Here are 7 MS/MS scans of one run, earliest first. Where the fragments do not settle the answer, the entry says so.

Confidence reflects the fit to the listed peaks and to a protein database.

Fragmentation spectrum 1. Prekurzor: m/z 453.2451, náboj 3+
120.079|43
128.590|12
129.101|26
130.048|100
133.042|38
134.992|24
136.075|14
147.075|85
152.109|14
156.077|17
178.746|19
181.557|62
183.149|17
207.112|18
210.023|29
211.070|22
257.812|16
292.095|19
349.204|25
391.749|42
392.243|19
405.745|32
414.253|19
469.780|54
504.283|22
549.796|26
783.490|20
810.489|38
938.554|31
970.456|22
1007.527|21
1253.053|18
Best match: IKRDSPIQC(+57.02)IQ - 90%
Peak assignments:
120.079|43 ?
128.590|12 ?
129.101|26 ?
130.048|100 y1-NH3
133.042|38 ?
134.992|24 ?
136.075|14 ?
147.075|85 y1
152.109|14 ?
156.077|17 ?
178.746|19 ?
181.557|62 ?
183.149|17 ?
207.112|18 ?
210.023|29 ?
211.070|22 ?
257.812|16 ?
292.095|19 ?
349.204|25 b6²⁺
391.749|42 ?
392.243|19 ?
405.745|32 b7²⁺
414.253|19 ?
469.780|54 b8²⁺
504.283|22 ?
549.796|26 b9²⁺
783.490|20 ?
810.489|38 b7
938.554|31 b8
970.456|22 ?
1007.527|21 ?
1253.053|18 ?

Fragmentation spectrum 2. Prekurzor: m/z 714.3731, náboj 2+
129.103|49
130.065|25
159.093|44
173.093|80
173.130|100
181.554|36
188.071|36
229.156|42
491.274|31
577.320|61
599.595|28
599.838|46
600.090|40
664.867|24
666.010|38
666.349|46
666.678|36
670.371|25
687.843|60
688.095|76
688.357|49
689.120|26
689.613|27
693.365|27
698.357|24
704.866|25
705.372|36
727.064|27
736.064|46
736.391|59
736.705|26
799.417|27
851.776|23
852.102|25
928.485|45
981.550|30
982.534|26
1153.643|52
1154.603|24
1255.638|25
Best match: unassigned

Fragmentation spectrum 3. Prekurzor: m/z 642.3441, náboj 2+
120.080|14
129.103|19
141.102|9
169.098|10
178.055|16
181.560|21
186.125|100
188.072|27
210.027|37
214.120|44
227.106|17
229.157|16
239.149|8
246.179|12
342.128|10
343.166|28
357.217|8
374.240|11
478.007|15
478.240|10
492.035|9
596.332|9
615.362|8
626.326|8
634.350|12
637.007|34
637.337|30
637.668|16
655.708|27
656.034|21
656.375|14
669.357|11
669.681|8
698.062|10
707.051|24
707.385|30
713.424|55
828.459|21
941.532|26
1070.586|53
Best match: NVEIDPEIQKV - 99%
Peak assignments:
120.080|14 ?
129.103|19 ?
141.102|9 ?
169.098|10 ?
178.055|16 ?
181.560|21 ?
186.125|100 a2
188.072|27 ?
210.027|37 ?
214.120|44 b2
227.106|17 PE internal
229.157|16 y2-NH3
239.149|8 ?
246.179|12 y2
342.128|10 ?
343.166|28 b3
357.217|8 y6²⁺
374.240|11 y3
478.007|15 ?
478.240|10 ?
492.035|9 ?
596.332|9 ?
615.362|8 ?
626.326|8 ?
634.350|12 ?
637.007|34 ?
637.337|30 ?
637.668|16 ?
655.708|27 ?
656.034|21 ?
656.375|14 ?
669.357|11 ?
669.681|8 ?
698.062|10 ?
707.051|24 ?
707.385|30 ?
713.424|55 y6
828.459|21 y7
941.532|26 y8
1070.586|53 y9

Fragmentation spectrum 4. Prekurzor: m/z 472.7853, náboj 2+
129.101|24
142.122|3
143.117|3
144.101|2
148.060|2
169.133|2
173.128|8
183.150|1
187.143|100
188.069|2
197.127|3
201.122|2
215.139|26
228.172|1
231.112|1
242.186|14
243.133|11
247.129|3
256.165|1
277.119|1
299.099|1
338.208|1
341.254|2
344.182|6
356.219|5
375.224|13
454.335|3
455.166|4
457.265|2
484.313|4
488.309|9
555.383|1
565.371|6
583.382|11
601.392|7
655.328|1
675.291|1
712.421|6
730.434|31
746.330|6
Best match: TIEILKVE - 98%
Peak assignments:
129.101|24 ?
142.122|3 ?
143.117|3 ?
144.101|2 ?
148.060|2 y1
169.133|2 ?
173.128|8 ?
183.150|1 ?
187.143|100 a2
188.069|2 ?
197.127|3 b2-H2O
201.122|2 ?
215.139|26 b2
228.172|1 KV internal
231.112|1 ?
242.186|14 LK internal
243.133|11 IE internal
247.129|3 y2
256.165|1 ?
277.119|1 ?
299.099|1 ?
338.208|1 IEI-H2O internal
341.254|2 LKV internal
344.182|6 b3
356.219|5 IEI internal
375.224|13 y3
454.335|3 ILKV internal
455.166|4 ?
457.265|2 b4
484.313|4 EILK internal
488.309|9 y4
555.383|1 ?
565.371|6 ?
583.382|11 y5-H2O
601.392|7 y5
655.328|1 ?
675.291|1 ?
712.421|6 y6-H2O
730.434|31 y6
746.330|6 ?

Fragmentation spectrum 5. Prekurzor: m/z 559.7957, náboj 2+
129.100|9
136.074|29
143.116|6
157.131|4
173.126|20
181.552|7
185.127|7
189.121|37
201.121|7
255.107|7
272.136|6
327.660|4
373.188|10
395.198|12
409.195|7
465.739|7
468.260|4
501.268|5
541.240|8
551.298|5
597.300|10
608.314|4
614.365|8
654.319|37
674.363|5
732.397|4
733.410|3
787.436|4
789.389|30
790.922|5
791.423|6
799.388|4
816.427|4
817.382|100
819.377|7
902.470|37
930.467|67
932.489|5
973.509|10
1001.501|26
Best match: DRPVEGYLAV - 95%
Peak assignments:
129.100|9 ?
136.074|29 Y immonium
143.116|6 ?
157.131|4 LA-CO internal
173.126|20 ?
181.552|7 ?
185.127|7 LA internal
189.121|37 y2
201.121|7 ?
255.107|7 b2-NH3
272.136|6 b2
327.660|4 b6²⁺
373.188|10 ?
395.198|12 ?
409.195|7 b7²⁺
465.739|7 b8²⁺
468.260|4 b4
501.268|5 ?
541.240|8 ?
551.298|5 ?
597.300|10 b5
608.314|4 ?
614.365|8 ?
654.319|37 b6
674.363|5 ?
732.397|4 y7-H2O
733.410|3 ?
787.436|4 ?
789.389|30 a7
790.922|5 ?
791.423|6 ?
799.388|4 b7-H2O
816.427|4 ?
817.382|100 b7
819.377|7 ?
902.470|37 a8
930.467|67 b8
932.489|5 ?
973.509|10 a9
1001.501|26 b9

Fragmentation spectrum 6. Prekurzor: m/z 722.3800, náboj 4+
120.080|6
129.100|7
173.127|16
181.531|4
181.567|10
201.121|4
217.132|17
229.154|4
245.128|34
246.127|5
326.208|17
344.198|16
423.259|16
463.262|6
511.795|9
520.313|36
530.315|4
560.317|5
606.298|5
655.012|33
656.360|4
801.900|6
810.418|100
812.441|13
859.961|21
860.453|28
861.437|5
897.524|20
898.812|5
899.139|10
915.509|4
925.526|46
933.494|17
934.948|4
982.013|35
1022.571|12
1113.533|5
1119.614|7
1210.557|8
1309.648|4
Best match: unknown
Seems to contain ions of: RPYLPGQLPPPPL/2 at m/z 722.92, with y2 229.15, y3 326.21, y4 423.26, y5 520.31, b7 812.44, b8 925.53

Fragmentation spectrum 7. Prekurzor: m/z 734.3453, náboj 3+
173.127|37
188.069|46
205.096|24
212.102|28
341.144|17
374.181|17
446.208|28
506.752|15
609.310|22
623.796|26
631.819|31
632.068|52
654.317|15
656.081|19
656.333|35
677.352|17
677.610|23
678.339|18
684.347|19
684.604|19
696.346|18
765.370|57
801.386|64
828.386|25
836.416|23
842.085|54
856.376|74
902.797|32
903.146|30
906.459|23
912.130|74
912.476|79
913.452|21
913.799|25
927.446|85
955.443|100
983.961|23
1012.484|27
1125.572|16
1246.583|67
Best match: SDSGEQKNMVIGGYYPYPPV - 35%; alternatively another sequence or form - 65%
Peak assignments:
173.127|37 ?
188.069|46 ?
205.096|24 ?
212.102|28 ?
341.144|17 ?
374.181|17 ?
446.208|28 ?
506.752|15 ?
609.310|22 ?
623.796|26 b12²⁺
631.819|31 ?
632.068|52 ?
654.317|15 ?
656.081|19 ?
656.333|35 ?
677.352|17 ?
677.610|23 ?
678.339|18 ?
684.347|19 ?
684.604|19 ?
696.346|18 ?
765.370|57 ?
801.386|64 ?
828.386|25 ?
836.416|23 ?
842.085|54 ?
856.376|74 ?
902.797|32 ?
903.146|30 ?
906.459|23 ?
912.130|74 ?
912.476|79 ?
913.452|21 ?
913.799|25 ?
927.446|85 ?
955.443|100 ?
983.961|23 ?
1012.484|27 y9
1125.572|16 y10
1246.583|67 b12

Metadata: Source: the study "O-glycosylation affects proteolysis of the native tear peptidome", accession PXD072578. In terms of species, the sample is from Homo sapiens. Endogenous (native) tear fluid peptides were profiled to characterise circulating O-glycopeptides and how O-glycan proximity affects proteolytic cleavage. Tear fluid from two individual donors and one pooled sample was analysed label-free without enzymatic digestion. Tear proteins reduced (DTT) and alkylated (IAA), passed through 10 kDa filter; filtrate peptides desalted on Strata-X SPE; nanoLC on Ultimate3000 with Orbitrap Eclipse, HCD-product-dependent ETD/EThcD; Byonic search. Sample conditions: material: tear fluid; extract: endogenous peptides (10 kDa filtrate). Digestion enzyme: none used. The instrument was Orbitrap Eclipse, and the fragmentation method was HCD.